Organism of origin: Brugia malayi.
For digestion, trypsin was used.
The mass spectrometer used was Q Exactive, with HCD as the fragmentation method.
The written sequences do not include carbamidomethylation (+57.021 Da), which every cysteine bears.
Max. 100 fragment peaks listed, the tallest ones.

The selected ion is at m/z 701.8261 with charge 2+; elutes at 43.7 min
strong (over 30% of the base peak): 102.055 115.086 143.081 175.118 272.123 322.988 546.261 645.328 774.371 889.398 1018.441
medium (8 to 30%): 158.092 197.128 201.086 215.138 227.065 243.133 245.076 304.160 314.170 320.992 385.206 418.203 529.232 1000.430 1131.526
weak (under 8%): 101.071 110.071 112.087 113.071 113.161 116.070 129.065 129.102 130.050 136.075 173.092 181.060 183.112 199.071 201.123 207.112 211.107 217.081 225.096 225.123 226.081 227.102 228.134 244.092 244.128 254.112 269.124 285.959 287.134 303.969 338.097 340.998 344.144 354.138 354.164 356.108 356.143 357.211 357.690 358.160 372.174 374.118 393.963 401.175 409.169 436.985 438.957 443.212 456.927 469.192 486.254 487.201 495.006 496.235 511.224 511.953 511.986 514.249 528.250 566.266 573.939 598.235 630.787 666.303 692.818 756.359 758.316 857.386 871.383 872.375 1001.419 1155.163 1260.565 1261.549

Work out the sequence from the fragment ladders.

The neutral mass calculated from the precursor m/z 701.8261 and charge 2+ is 1401.638 Da.

The y ladder begins at 19.018 (water plus a proton) and is read from the C-terminus:
y1 175.118: +156.100 = R
y2 304.160: +129.042 = E
y3 418.203: +114.043 = N
y4 546.261: +128.058 = Q
y5 645.328: +99.067 = V
y6 774.371: +129.043 = E
y7 889.398: +115.027 = D
y8 1018.441: +129.043 = E
y9 1131.526: +113.085 = L/I
y10 1260.565: +129.039 = E
Last y -> MH+ (whole peptide): 142.08 = tentatively A + A

b ladder, read from the N-terminal end, beginning with a proton (1.007):
b2 143.081: +142.074 = tentatively A + A
b3 272.123: +129.042 = E
b4 385.206: +113.083 = L/I
b5 514.249: +129.043 = E
b7 758.316: +244.067 = perhaps D + E (order unknown)
b8 857.386: +99.070 = V

Together the steps give <142.074>ELEDEVQNER, with each open stretch written as its mass. I and L are not distinguished.

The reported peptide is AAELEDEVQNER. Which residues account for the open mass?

The gap of 142.074 is AA, calculated 142.074.
Its calculated mass is 1401.637 Da, and the precursor gives 1401.638.

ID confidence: firm, 99%
Fragment ions: Imm-Q at 101.07 | Imm-E at 102.06 | Imm-R-NH3 at 112.09 | a(2) at 115.09 | b(2) at 143.08 | y(1)-NH3 at 158.09 | AE-CO internal at 173.09 | y(1) at 175.12 | AE internal at 201.09 | EL-CO internal at 215.14 | ED-CO internal at 217.08 | EL-H2O internal at 225.12 | NE-H2O internal at 226.08 | ED-H2O internal at 227.07 | VQ internal at 228.13 | EL internal at 243.13 | NE internal at 244.09 | a(3) at 244.13 | ED internal at 245.08 | b(3)-H2O at 254.11 | b(3) at 272.12 | y(2)-NH3 at 287.13 | y(2) at 304.16 | AEL internal at 314.17 | DEV internal at 344.14 | ELE-H2O internal at 354.16 | EDE-H2O internal at 356.11 | a(4) at 357.21 | LED internal at 358.16 | ELE internal at 372.17 | EDE internal at 374.12 | b(4) at 385.21 | y(3)-NH3 at 401.18 | y(3) at 418.20 | AELE internal at 443.21 | a(5) at 486.25 | ELED internal at 487.20 | b(5)-H2O at 496.24 | b(5) at 514.25 | y(4)-H2O at 528.25 | y(4)-NH3 at 529.23 | y(4) at 546.26 | y(9) 2+ at 566.27 | y(10) 2+ at 630.79 | y(5) at 645.33 | y(11) 2+ at 666.30 | parent-H2O 2+ at 692.82 | y(6)-H2O at 756.36 | b(7) at 758.32 | y(6) at 774.37 | b(8) at 857.39 | y(7)-H2O at 871.38 | y(7)-NH3 at 872.38 | y(7) at 889.40 | y(8)-H2O at 1000.43 | y(8)-NH3 at 1001.42 | y(8) at 1018.44 | y(9) at 1131.53 | y(10) at 1260.57